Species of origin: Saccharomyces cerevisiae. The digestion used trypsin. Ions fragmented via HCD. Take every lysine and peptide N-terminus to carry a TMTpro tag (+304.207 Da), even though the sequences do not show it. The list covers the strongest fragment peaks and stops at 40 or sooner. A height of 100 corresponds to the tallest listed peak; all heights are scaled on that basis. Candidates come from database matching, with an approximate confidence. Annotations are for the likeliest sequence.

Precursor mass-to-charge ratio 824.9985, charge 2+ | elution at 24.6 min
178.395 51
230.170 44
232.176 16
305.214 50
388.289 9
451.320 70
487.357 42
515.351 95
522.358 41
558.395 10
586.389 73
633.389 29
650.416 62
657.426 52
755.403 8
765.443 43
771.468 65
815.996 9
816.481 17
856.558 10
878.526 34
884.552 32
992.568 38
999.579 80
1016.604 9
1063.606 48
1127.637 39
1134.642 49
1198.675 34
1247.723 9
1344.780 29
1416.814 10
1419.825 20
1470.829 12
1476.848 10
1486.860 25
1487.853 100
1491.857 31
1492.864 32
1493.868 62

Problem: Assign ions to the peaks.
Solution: y1 = 451.320 | y2 = 522.358 | y3 = 650.416 | y4 = 765.443 | y5 = 878.526 | y6 = 992.568 | y7 = 1063.606 | y8 = 1134.642 | y9 = 1247.723 | b2 = 515.351 | b3 = 586.389 | b4 = 657.426 | b5 = 771.468 | b6 = 884.552 | b7 = 999.579 | b8 = 1127.637 | b9 = 1198.675 | y3-NH3 = 633.389 | a2 = 487.357 | a3 = 558.395 | a6 = 856.558 | precursor-H2O 2+ = 815.996 | precursor-NH3 2+ = 816.481 | whole tag = 305.214

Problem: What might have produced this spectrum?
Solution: PIAANLDQAK, 0.99

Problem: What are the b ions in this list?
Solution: b2, b3, b4, b5, b6, b7, b8 and b9.

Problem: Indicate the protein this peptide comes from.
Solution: Uncharacterized protein YMR315W (YMR315W, Q04869), residues 101 to 110.